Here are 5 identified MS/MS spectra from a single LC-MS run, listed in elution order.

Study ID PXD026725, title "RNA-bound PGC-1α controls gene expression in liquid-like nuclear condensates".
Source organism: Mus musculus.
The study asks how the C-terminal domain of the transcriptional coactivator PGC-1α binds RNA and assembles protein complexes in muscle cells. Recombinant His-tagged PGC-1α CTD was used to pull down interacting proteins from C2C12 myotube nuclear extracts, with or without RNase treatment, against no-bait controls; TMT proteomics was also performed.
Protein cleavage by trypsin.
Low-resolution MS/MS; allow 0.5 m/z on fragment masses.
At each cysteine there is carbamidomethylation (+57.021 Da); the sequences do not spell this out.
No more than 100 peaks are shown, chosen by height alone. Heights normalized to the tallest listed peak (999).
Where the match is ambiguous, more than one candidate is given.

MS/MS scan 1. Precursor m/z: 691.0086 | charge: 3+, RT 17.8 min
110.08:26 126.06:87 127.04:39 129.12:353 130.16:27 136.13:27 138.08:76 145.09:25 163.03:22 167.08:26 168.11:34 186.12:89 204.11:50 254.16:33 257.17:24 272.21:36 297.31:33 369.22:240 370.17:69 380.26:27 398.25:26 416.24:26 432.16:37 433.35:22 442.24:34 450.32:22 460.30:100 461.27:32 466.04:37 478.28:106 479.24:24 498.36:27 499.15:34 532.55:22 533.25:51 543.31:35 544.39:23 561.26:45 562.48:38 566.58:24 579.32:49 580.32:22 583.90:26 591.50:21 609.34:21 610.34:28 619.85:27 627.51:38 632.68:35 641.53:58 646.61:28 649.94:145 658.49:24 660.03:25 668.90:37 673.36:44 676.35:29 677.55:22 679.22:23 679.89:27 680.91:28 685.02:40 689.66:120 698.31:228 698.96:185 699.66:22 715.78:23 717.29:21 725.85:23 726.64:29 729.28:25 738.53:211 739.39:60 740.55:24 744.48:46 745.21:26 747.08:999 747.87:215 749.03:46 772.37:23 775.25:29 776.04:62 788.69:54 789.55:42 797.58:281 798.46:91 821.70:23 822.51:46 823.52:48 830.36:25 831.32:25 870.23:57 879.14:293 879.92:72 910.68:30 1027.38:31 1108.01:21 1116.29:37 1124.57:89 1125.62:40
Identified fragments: y2 +RP at 272.21, y3 +P at 369.22, y11++ at 649.94, y12++ +P at 698.31, y13++ +P at 747.08, y14++ +T at 797.58, y15++ +Y at 879.14, b4 at 478.28, b5 +T at 579.32, b6 +P at 676.35, immonium H at 110.08, immonium Y at 136.13, y3 isotope at 370.17, b4 isotope at 479.24, b5 isotope at 580.32
Putative peptide: EGKYTPPPHHSGREEPRP, 99%
Calculated mass: 2070.0031 Da; Mass error: +0.4 ppm; Explained intensity: 39%; Bonds covered: 7 of 17; Source protein: NADH dehydrogenase [ubiquinone] iron-sulfur protein 5 (Ndufs5, Q99LY9); Protein's organism: Mus musculus; Measured neutral mass: 2070.004 Da

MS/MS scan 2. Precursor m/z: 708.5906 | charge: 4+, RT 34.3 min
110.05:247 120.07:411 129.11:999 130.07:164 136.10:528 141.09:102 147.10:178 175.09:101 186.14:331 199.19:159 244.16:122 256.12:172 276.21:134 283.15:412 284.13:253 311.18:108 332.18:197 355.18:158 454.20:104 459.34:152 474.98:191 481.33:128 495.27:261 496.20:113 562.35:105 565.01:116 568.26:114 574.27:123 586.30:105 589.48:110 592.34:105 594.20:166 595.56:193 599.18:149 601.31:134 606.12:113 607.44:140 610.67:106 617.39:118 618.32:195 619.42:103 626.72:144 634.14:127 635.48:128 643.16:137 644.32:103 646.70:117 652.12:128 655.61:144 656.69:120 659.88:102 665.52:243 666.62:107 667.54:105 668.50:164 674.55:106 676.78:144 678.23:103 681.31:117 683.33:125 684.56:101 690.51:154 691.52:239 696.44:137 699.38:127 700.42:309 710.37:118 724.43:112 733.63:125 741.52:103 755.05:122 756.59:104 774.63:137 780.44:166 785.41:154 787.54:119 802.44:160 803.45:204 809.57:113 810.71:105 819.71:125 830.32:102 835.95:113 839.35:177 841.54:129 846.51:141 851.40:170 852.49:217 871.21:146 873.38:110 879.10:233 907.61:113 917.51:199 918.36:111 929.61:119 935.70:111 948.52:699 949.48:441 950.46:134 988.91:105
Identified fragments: y1 +K at 147.10, y3 +GQ at 332.18, y4 +Y at 495.27, y7 +DAV at 780.44, y8 +A at 851.40, y9 +P at 948.52, y18++ at 907.61, b2 +FY at 311.18, b12++ at 635.48, y1-H2O at 129.11, b5-H2O at 592.34, a2 at 283.15, immonium H at 110.05, immonium F at 120.07, immonium Y at 136.10, y9 isotope at 949.48
Putative peptide: FYGKNSSYAHGGLDSNGKPADAVYGQK, 99%
Calculated mass: 2830.3311 Da; Mass error: +0.8 ppm; Explained intensity: 30%; Bonds covered: 9 of 26; Source protein: Ras GTPase-activating protein-binding protein 1 (G3bp1, P97855); Protein's organism: Mus musculus; Measured neutral mass: 2830.333 Da

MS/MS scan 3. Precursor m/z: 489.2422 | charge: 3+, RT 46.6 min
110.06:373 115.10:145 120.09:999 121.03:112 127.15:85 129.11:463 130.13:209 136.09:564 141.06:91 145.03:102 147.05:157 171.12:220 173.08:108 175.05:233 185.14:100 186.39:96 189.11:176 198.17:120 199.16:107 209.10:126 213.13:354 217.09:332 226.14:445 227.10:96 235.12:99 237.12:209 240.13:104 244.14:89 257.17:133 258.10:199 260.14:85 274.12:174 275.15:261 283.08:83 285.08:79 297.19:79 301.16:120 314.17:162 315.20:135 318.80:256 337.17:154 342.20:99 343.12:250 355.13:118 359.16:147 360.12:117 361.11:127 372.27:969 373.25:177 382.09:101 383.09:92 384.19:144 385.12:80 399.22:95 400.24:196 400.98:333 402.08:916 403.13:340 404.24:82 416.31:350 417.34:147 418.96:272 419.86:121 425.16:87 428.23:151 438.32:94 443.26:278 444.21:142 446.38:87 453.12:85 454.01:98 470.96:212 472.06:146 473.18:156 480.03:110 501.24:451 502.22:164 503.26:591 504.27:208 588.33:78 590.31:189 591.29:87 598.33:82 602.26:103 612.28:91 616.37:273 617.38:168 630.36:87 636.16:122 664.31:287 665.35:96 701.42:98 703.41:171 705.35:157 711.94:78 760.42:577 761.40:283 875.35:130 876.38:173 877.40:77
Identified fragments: y1 +K at 147.05, y2 +Q at 275.15, y3 +P at 372.27, y4 +A at 443.26, y5 +F at 590.31, y6 +D at 705.35, b4 at 501.24, b5 +Y at 664.31, b7 +PD at 876.38, y1-H2O at 129.11, y2-H2O at 257.17, y2-NH3 at 258.10, b3-H2O at 384.19, b8-H2O++ at 503.26, a2 at 237.12, b3 or y7++ at 402.08, immonium H at 110.06, immonium F at 120.09, immonium Y at 136.09, y3 isotope at 373.25, b4 isotope at 502.22, y5 isotope at 591.29, b5 isotope at 665.35, b7 isotope at 877.40
Putative peptide: TYHVYPDFAPQK, 99%
Calculated mass: 1464.7038 Da; Mass error: +0.7 ppm; Explained intensity: 41%; Bonds covered: 8 of 11; Source protein: Zinc fingers and homeoboxes protein 2 (Zhx2, Q8C0C0); Protein's organism: Mus musculus; Measured neutral mass: 1464.705 Da

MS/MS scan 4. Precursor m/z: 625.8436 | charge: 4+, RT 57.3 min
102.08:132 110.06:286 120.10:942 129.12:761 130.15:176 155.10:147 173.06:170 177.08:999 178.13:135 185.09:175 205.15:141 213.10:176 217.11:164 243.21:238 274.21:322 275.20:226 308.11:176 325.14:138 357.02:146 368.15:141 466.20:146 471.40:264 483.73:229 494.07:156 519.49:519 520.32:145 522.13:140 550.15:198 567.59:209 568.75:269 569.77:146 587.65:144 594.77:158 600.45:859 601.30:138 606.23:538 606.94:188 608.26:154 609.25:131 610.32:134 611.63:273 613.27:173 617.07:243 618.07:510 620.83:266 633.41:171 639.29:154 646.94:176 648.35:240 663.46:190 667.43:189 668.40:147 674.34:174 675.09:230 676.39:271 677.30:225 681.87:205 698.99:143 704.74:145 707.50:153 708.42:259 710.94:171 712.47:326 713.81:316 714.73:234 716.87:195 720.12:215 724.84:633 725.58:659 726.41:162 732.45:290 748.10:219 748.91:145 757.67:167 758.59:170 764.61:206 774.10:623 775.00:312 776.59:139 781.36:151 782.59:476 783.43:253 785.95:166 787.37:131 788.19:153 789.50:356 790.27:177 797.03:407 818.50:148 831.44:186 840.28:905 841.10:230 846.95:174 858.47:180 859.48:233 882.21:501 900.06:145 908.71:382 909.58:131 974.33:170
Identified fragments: y6 at 725.58, y9++ +AQL at 519.49, y12++ +TNV at 676.39, y13++ +P at 724.84, y14++ +E at 789.50, y15++ +T at 840.28, y16++ +H at 908.71, y16+++ at 606.23, b13++ at 732.45, b2-H2O at 213.10, a1 at 102.08, immonium H at 110.06, y6 isotope at 726.41
Putative peptide: ETIELVHTEPTNVAQLPSRIPR, 99%
Calculated mass: 2499.3445 Da; Mass error: +0.3 ppm; Explained intensity: 20%; Bonds covered: 7 of 21; Source protein: Twinfilin-2 (Twf2, Q9Z0P5); Protein's organism: Mus musculus; Measured neutral mass: 2499.345 Da

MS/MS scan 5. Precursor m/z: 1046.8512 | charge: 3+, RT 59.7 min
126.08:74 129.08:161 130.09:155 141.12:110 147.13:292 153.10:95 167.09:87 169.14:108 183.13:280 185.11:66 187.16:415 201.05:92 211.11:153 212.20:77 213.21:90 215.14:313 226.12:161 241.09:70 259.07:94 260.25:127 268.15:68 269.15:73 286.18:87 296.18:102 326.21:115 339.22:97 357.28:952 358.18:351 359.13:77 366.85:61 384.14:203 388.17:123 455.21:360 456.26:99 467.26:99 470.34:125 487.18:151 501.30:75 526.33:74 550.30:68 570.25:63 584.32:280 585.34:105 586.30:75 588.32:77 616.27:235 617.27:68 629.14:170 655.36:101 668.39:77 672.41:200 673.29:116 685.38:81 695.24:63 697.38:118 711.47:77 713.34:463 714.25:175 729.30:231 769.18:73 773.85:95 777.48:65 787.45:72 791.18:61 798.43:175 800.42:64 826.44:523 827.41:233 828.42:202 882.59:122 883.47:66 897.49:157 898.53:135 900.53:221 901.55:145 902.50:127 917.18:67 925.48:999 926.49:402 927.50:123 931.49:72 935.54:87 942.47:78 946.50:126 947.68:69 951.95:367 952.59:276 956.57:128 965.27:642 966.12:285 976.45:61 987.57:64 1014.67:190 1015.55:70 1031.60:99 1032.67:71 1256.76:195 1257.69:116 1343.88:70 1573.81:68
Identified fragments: y1 +K at 147.13, y2 +I at 260.25, y3 +P at 357.28, y4 +L at 470.34, y6 +TT at 672.41, y8 +TE at 902.50, y9 +E at 1031.60, y11 +PK at 1256.76, y11++ at 629.14, y12 +S at 1343.88, y14++ +TT at 773.85, y18++ at 965.27, y19++ +V at 1014.67, y26+++ at 951.95, b2 +DV at 215.14, b3 +A at 286.18, y1-H2O at 129.08, y3-H2O at 339.22, b3-H2O at 268.15, a2 at 187.16, y9 isotope at 1032.67, y11 isotope at 1257.69
Putative peptide: DVAPPMEEEIVPGNDTTSPKETETTLPIK, 99%
Calculated mass: 3137.5326 Da; Mass error: -0.3 ppm; Explained intensity: 30%; Bonds covered: 14 of 28; Source protein: Microtubule-associated protein 4 (Map4, P27546); Protein's organism: Mus musculus; Measured neutral mass: 3137.532 Da